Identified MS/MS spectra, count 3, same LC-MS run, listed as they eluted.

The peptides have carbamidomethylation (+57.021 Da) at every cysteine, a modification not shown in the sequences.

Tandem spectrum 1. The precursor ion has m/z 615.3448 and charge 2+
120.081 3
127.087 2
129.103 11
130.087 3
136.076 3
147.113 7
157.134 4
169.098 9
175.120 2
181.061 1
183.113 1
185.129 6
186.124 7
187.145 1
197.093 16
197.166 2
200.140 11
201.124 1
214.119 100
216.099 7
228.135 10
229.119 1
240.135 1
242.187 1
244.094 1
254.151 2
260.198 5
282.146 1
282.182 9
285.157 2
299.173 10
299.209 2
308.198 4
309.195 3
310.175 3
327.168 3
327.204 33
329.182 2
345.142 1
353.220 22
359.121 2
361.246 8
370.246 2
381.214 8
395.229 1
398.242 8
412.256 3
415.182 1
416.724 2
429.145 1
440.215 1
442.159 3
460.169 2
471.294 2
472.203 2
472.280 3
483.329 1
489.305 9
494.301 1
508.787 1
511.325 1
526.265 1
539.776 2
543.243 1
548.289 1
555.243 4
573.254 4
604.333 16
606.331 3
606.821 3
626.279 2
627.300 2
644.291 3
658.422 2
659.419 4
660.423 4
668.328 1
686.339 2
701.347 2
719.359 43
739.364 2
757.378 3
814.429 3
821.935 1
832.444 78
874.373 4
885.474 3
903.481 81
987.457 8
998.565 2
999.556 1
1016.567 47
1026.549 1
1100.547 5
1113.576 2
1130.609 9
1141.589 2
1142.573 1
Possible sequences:
* VNLALDDQTLK	firm, 99%
Assigned peaks:
147.113	y1
260.198	y2
361.246	y3
489.305	y4
604.333	y5
719.359	y6
832.444	y7
416.724	y7++
903.481	y8
1016.567	y9
508.787	y9++
1130.609	y10
214.119	b2
327.204	b3
398.242	b4
511.325	b5
129.103	y1-H2O
130.087	y1-NH3
242.187	y2-H2O
471.294	y4-H2O
472.280	y4-NH3
701.347	y6-H2O
814.429	y7-H2O
885.474	y8-H2O
1113.576	y10-NH3
197.093	b2-NH3
309.195	b3-H2O
310.175	b3-NH3
381.214	b4-NH3
494.301	b5-NH3
186.124	a2
299.209	a3
370.246	a4
483.329	a5
606.331	precursor-H2O++
157.134	LA-CO internal
185.129	LA internal
200.140	NL-CO internal
201.124	LD-CO internal
216.099	DQ-CO internal
228.135	NL internal
229.119	LD internal
244.094	DQ internal
299.173	NLA internal
345.142	DQT internal
359.121	DDQ internal
412.256	NLAL internal
415.182	ALDD internal
460.169	DDQT internal
472.203	LDDQ internal

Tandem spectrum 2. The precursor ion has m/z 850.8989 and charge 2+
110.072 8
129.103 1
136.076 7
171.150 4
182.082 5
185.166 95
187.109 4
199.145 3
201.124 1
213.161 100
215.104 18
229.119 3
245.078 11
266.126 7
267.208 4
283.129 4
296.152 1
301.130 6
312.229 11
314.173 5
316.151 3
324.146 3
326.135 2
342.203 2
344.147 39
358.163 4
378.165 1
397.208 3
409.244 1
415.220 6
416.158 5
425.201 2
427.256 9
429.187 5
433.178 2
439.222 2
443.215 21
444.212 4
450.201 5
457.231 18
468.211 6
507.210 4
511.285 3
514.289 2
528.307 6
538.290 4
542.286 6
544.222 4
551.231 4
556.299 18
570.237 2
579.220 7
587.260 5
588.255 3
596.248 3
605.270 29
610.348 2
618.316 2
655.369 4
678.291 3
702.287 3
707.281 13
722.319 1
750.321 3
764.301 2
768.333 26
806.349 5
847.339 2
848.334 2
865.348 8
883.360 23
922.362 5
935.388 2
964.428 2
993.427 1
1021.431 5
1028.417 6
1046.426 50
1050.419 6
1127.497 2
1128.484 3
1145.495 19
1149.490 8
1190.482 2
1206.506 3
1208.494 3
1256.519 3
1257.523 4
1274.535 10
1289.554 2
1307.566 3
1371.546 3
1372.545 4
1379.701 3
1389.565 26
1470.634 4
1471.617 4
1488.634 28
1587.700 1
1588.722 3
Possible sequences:
* IVVDEVYDYHQGTY	firm, 99%
Assigned peaks:
182.082	y1
283.129	y2
468.211	y4
605.270	y5
768.333	y6
883.360	y7
1046.426	y8
1145.495	y9
1274.535	y10
1389.565	y11
1488.634	y12
1587.700	y13
213.161	b2
312.229	b3
427.256	b4
556.299	b5
655.369	b6
450.201	y4-H2O
587.260	y5-H2O
750.321	y6-H2O
865.348	y7-H2O
433.178	y7-H2O++
1028.417	y8-H2O
1256.519	y10-H2O
1371.546	y11-H2O
1372.545	y11-NH3
1470.634	y12-H2O
1471.617	y12-NH3
409.244	b4-H2O
538.290	b5-H2O
185.166	a2
528.307	a5
171.150	VV-CO internal
187.109	VD-CO internal
199.145	VV internal
201.124	EV-CO internal
215.104	VD internal
229.119	EV internal
245.078	DE internal
266.126	HQ internal
301.130	YH internal
314.173	VVD internal
326.135	VDE-H2O internal
344.147	VDE internal
378.165	VYD internal
416.158	DYH internal
429.187	YHQ internal
443.215	VVDE internal
507.210	DEVY internal
579.220	YDYH internal
110.072	H immonium
136.076	Y immonium
1257.523	y10-H2O iso1

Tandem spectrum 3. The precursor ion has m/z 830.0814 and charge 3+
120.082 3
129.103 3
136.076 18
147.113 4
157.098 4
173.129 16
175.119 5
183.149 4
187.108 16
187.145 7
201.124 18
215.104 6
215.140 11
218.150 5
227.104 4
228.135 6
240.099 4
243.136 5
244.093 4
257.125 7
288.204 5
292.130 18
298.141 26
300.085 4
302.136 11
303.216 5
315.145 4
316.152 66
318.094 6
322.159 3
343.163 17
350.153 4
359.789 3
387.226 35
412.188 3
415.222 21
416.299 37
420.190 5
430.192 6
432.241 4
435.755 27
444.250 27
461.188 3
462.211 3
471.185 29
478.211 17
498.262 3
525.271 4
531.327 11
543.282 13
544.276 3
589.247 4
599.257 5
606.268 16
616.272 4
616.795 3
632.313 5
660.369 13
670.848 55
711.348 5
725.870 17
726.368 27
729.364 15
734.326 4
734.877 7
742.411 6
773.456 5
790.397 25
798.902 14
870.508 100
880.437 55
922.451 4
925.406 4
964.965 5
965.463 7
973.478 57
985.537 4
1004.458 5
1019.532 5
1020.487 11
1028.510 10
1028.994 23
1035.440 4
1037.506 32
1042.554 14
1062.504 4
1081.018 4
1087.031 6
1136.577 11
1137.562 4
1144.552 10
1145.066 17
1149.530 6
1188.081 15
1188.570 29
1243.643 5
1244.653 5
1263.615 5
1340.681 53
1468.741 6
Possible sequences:
* LSDVQWYQQPSNGDPLEDIRK	firm, 99%
Assigned peaks:
147.113	y1
303.216	y2
416.299	y3
531.327	y4
660.369	y5
773.456	y6
387.226	y6++
870.508	y7
435.755	y7++
985.537	y8
1042.554	y9
1243.643	y11
1340.681	y12
670.848	y12++
1468.741	y13
734.877	y13++
798.902	y14++
880.437	y15++
973.478	y16++
1037.506	y17++
1087.031	y18++
1144.552	y19++
1188.081	y20++
201.124	b2
316.152	b3
415.222	b4
543.282	b5
729.364	b6
1020.487	b8
129.103	y1-H2O
725.870	y13-H2O++
726.368	y13-NH3++
790.397	y14-NH3++
964.965	y16-NH3++
1028.510	y17-H2O++
1028.994	y17-NH3++
298.141	b3-H2O
525.271	b5-H2O
711.348	b6-H2O
173.129	a2
187.108	DV-CO internal
215.104	DV internal
215.140	LE-CO internal
228.135	VQ internal
243.136	LE internal
257.125	QQ internal
292.130	YQ internal
302.136	SDV internal
315.145	QW internal
322.159	WY-CO internal
343.163	DVQ internal
350.153	WY internal
420.190	YQQ internal
430.192	SDVQ internal
471.185	PSNGD internal
478.211	QWY internal
606.268	QWYQ internal
136.076	Y immonium
965.463	y16-NH3++ iso1
1244.653	y11 iso1

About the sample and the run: organism=Homo sapiens. The fragments were produced by HCD.